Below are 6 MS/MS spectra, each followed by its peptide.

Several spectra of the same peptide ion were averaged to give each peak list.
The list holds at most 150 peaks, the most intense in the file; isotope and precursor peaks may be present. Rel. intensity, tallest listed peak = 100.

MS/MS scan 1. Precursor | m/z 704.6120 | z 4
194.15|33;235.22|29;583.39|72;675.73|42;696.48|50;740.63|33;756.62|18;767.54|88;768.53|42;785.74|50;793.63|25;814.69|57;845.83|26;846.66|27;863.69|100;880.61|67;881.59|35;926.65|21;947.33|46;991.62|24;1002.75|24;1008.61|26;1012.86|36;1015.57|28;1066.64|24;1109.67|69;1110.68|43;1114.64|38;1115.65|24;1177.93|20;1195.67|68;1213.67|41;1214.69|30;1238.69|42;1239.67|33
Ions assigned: [(583.39, "y5"), (696.48, "y6 +I"), (767.54, "y7 +A"), (880.61, "y8 +L"), (1008.61, "y9 +Q"), (1109.67, "y10 +T"), (1238.69, "y11 +E"), (1012.86, "y18++"), (675.73, "y18+++"), (756.62, "y20+++ +DQ"), (1177.93, "y21++ +S"), (785.74, "y21+++"), (814.69, "y22+++ +S"), (863.69, "y23+++ +F"), (991.62, "y9-NH3"), (768.53, "y7 M+1"), (881.59, "y8 M+1"), (1110.68, "y10 M+1"), (1239.67, "y11 M+1")]
Candidate sequences: {"VQFSSDQSHLLVVHETQLAIYDASK": "firm, 99%"}

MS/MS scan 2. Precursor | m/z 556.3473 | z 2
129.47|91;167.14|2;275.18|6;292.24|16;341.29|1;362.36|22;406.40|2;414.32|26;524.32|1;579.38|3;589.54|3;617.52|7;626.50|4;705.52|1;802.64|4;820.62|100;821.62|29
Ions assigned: [(414.32, "y4"), (626.50, "y6 +VL"), (362.36, "y7++ +P"), (820.62, "y8 +P"), (292.24, "b2 +YK"), (802.64, "y8-H2O"), (275.18, "b2-NH3"), (821.62, "y8 M+1")]
Candidate sequences: {"YKPPVLPIGK": "good, 90%"}

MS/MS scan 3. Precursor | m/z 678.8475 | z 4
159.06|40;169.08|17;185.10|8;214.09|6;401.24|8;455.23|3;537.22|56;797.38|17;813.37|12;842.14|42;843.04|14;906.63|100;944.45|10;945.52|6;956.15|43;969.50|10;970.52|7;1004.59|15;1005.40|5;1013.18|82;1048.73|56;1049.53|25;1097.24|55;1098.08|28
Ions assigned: [(401.24, "y3 +ILR"), (813.37, "y6 +PWE"), (969.50, "y7 +R"), (842.14, "y13++"), (906.63, "y14++ +E"), (956.15, "y15++ +V"), (1013.18, "y16++ +N"), (1048.73, "y17++ +A"), (1097.24, "y18++ +P"), (159.06, "imm W"), (970.52, "y7 M+1")]
Candidate sequences: {"WVFSPANVEQFHVSDRPWEILR": "good, 90%"}

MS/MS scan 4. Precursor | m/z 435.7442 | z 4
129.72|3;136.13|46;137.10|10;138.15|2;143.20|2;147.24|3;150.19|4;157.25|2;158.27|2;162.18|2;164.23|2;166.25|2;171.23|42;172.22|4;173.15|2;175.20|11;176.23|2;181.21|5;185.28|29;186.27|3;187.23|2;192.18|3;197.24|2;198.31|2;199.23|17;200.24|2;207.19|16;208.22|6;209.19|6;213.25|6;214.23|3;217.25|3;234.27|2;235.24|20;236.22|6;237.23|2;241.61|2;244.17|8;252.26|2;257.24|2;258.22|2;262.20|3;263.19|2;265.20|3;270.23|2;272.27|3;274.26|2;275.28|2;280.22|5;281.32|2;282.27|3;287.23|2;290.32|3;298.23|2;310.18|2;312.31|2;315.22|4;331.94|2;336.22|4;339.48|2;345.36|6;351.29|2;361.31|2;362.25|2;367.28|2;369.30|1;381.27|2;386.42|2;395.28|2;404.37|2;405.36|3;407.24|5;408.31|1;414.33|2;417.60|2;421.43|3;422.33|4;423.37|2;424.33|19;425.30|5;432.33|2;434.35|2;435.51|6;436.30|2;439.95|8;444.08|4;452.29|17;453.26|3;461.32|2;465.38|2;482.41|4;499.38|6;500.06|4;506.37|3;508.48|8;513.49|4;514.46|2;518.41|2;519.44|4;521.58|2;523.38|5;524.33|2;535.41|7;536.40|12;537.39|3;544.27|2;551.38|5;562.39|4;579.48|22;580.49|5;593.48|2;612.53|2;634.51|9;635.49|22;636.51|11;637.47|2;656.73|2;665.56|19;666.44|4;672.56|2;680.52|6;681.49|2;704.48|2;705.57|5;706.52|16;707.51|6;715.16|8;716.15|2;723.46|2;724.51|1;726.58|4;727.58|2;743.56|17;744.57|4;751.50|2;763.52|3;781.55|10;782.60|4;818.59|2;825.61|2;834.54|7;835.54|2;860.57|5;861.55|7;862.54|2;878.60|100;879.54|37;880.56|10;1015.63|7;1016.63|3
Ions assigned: [(175.20, "y1 +R"), (345.36, "y3 +GL"), (482.41, "y4 +H"), (579.48, "y5 +P"), (680.52, "y6 +T"), (781.55, "y7 +T"), (878.60, "y8 +P"), (439.95, "y8++"), (1015.63, "y9 +H"), (508.48, "y9++"), (665.56, "y13++"), (199.23, "b2 +VV"), (312.31, "b3 +L"), (181.21, "b2-H2O"), (171.23, "a2"), (580.49, "y5 M+1"), (681.49, "y6 M+1"), (782.60, "y7 M+1"), (879.54, "y8 M+1"), (1016.63, "y9 M+1")]
Candidate sequences: {"VVLVGDAAHPTTPHGLR": "firm, 99%"}

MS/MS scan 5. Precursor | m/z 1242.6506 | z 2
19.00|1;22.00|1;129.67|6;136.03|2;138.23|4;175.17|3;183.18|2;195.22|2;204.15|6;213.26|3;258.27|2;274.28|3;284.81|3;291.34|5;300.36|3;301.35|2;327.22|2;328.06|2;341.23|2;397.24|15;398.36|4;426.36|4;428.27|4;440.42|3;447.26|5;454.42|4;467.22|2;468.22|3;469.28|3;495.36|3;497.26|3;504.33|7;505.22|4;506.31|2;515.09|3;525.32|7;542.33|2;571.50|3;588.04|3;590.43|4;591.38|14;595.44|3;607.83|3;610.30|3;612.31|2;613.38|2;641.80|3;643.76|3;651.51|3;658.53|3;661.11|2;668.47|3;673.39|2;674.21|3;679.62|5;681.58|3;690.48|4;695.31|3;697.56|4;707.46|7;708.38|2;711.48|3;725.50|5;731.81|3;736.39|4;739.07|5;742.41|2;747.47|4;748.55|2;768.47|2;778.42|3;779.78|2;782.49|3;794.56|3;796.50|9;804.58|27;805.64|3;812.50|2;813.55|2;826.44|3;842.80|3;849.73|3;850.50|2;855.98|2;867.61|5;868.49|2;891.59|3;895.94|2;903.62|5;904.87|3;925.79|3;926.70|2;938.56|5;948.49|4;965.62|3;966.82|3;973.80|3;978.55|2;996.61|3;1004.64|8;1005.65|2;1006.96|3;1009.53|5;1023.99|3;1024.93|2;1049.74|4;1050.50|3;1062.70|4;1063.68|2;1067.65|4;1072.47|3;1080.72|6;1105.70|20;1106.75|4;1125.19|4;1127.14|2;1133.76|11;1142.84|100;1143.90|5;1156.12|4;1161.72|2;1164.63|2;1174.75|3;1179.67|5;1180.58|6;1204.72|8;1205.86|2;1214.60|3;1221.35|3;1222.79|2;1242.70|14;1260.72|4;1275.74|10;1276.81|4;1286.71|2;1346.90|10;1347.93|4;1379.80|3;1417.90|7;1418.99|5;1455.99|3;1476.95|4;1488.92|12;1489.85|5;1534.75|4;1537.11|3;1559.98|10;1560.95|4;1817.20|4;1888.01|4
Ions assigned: [(291.34, "y3 +GSK"), (447.26, "y5 +GV"), (504.33, "y6 +G"), (591.38, "y7 +S"), (690.48, "y8 +V"), (747.47, "y9 +G"), (804.58, "y10 +G"), (903.62, "y11 +V"), (1004.64, "y12 +T"), (1105.70, "y13 +T"), (1204.72, "y14 +V"), (1275.74, "y15 +A"), (1346.90, "y16 +A"), (1417.90, "y17 +A"), (1488.92, "y18 +A"), (1559.98, "y19 +A"), (1888.01, "y23"), (1142.84, "y27++"), (668.47, "b7"), (725.50, "b8 +G"), (812.50, "b9 +S"), (996.61, "b11 +LA"), (1067.65, "b12 +A"), (1379.80, "b16"), (274.28, "y3-NH3"), (1133.76, "y27-H2O++"), (183.18, "b2-H2O"), (707.46, "b8-H2O"), (794.56, "b9-H2O"), (978.55, "b11-H2O"), (454.42, "a5"), (708.38, "b8-H2O M+1"), (748.55, "y9 M+1"), (805.64, "y10 M+1"), (1005.65, "y12 M+1"), (1106.75, "y13 M+1"), (1205.86, "y14 M+1"), (1276.81, "y15 M+1"), (1347.93, "y16 M+1"), (1418.99, "y17 M+1"), (1489.85, "y18 M+1"), (1560.95, "y19 M+1")]
Candidate sequences: {"VTPPSDAGSLAAAAAVTTVGGVSGGVGSK": "firm, 99%"}

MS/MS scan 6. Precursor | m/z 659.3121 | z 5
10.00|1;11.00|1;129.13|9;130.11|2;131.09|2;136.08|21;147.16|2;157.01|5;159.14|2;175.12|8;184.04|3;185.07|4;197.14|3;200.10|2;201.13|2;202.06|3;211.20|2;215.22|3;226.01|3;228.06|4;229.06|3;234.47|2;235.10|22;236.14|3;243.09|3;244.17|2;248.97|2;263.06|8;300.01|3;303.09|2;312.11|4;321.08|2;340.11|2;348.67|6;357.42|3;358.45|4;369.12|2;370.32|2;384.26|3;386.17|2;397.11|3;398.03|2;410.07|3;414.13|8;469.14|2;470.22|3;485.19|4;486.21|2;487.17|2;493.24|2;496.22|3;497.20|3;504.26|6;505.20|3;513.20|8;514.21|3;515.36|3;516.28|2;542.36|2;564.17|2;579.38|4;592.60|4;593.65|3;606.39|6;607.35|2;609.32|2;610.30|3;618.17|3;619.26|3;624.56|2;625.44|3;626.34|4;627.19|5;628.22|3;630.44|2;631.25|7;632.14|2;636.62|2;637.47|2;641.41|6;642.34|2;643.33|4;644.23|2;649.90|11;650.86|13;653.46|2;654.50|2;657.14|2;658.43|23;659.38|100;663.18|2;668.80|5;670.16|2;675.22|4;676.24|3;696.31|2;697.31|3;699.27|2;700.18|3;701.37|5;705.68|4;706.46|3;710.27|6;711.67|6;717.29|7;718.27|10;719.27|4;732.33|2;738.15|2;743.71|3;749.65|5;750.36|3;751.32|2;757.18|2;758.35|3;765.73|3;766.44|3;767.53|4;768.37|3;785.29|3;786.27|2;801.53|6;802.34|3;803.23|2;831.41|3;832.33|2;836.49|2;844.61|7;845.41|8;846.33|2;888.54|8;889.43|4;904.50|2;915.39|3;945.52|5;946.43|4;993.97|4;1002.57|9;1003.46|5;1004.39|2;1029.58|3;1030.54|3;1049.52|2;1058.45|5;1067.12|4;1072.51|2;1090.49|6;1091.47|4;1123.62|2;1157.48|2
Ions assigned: [(175.12, "y1 +R"), (303.09, "y2 +K"), (504.26, "y4 +NS"), (844.61, "y7 +KPD"), (915.39, "y8 +A"), (1029.58, "y9 +N"), (888.54, "y16++"), (945.52, "y17++ +N"), (1002.57, "y18++ +N"), (1067.12, "y19++ +E"), (263.06, "b2 +YV"), (235.10, "a2"), (136.08, "imm Y"), (505.20, "y4 M+1"), (1030.54, "y9 M+1")]
Candidate sequences: {"YVPSDNVNSALENNSSAEEDKNAKPDNSKR": "firm, 99%"}

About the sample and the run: The sample is from Zea mays. MS2 fragmentation method: HCD. Fragment tolerance: 0.5 m/z.